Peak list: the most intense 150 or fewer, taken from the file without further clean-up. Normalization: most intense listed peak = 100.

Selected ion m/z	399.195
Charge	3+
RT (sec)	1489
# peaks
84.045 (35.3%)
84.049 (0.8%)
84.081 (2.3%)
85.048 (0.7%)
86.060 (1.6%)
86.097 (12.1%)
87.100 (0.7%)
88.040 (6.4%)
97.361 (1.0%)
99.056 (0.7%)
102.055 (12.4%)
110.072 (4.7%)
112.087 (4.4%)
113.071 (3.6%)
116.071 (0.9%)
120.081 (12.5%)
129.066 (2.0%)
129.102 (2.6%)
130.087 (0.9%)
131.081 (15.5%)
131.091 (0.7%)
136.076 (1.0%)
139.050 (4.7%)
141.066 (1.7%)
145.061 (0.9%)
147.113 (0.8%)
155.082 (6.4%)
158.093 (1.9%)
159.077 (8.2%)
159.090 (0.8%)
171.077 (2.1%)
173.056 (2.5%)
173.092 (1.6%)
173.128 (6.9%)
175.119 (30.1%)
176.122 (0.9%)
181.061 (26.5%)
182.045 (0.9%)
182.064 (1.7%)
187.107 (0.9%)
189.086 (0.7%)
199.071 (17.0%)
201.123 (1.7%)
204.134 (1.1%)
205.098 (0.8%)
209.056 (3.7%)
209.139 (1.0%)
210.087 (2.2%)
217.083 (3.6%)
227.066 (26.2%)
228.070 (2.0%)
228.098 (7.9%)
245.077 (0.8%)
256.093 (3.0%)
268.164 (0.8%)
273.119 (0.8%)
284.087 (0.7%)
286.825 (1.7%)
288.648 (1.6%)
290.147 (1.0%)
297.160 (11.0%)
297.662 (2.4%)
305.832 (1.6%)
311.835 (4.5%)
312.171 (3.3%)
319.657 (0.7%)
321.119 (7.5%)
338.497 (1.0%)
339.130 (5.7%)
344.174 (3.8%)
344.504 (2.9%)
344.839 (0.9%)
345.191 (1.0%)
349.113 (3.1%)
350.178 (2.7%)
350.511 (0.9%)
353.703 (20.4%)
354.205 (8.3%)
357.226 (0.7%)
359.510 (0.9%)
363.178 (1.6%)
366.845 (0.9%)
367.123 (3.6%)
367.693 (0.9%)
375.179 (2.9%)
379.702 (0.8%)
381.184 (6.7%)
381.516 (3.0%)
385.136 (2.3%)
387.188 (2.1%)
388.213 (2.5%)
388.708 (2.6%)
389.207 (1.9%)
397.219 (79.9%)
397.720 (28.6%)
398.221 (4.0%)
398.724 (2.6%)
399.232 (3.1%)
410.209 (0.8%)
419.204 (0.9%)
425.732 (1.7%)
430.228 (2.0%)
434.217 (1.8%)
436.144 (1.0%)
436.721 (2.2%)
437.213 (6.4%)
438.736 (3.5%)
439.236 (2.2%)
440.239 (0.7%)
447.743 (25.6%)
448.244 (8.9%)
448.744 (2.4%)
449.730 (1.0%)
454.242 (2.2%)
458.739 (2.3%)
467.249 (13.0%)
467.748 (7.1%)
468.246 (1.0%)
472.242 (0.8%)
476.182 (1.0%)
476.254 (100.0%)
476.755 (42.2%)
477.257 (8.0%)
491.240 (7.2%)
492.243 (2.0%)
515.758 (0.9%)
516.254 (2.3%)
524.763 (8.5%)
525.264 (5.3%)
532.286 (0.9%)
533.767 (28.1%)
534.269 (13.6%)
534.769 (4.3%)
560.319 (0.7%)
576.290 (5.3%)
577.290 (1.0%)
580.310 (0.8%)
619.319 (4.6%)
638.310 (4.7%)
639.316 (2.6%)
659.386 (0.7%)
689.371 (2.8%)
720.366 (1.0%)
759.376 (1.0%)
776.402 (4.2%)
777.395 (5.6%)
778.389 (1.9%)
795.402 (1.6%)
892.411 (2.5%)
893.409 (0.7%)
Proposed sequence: EDGTSIRFDR (confidence 0.99)
PTMs: none; Share of listed intensity explained: 74%; Bonds covered: 9 of 9; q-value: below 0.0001; Species: Paracoccus denitrificans; Measured neutral mass: 1194.563 Da
Interpreted peaks:
  476.25 y8²⁺
  397.22 y6²⁺
  476.76 y8²⁺ iso1
  84.05 immonium E-H2O
  175.12 y1
  397.72 y6²⁺ iso1
  533.77 y9²⁺
  227.07 b2-H2O
  447.74 y7²⁺
  353.70 y5²⁺
  131.08 internal-GT-CO
  534.27 y9²⁺ iso1
  467.25 y8-H2O²⁺
  120.08 immonium F
  102.06 a1
  86.10 immonium L/I
  297.16 y4²⁺
  448.24 y7²⁺ iso1
  524.76 y9-H2O²⁺
  354.21 y5²⁺ iso1
  159.08 internal-GT
  477.26 y8²⁺ iso2
  467.75 y8-H2O²⁺ iso1
  173.13 internal-SI-CO
  437.21 y3
  88.04 immonium D
  576.29 y4-NH3
  525.26 y9-H2O²⁺ iso1
  112.09 immonium R-NH3
  534.77 y9²⁺ iso2
  776.40 y6-NH3
  398.22 y6²⁺ iso2
  217.08 a2
  438.74 y7-H2O²⁺
  689.37 y5-NH3
  388.71 y6-NH3²⁺
  398.72 y6²⁺ iso3
  173.06 internal-DG
  388.21 y6-H2O²⁺
  448.74 y7²⁺ iso2
  297.66 y4²⁺ iso1
  385.14 b4-H2O
  439.24 y7-H2O²⁺ iso1
  171.08 internal-TS-H2O
  228.07 b2-H2O iso1
  158.09 y1-NH3
  389.21 y6-NH3²⁺ iso1
  201.12 internal-SI
  141.07 internal-GT-H2O
  288.65 y4-NH3²⁺
  577.29 y4-NH3 iso1
  468.25 y8-H2O²⁺ iso2
  345.19 y5-NH3²⁺
  290.15 y2
  176.12 y1 iso1
  145.06 internal-DG-CO
  532.29 internal-IRFD
  419.20 y3-H2O
  245.08 b2
  273.12 y2-NH3
  85.05 immonium E-H2O iso1
  284.09 b3-H2O
  189.09 internal-TS
  87.10 immonium L/I iso1
  357.23 internal-SIR

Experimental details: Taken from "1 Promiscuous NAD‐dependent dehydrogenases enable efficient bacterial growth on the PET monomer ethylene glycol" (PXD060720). organism=Paracoccus denitrificans SD1. Recorded for this sample: material: cells. Proteins were digested with trypsin. Instrument: Orbitrap Exploris 480, HCD.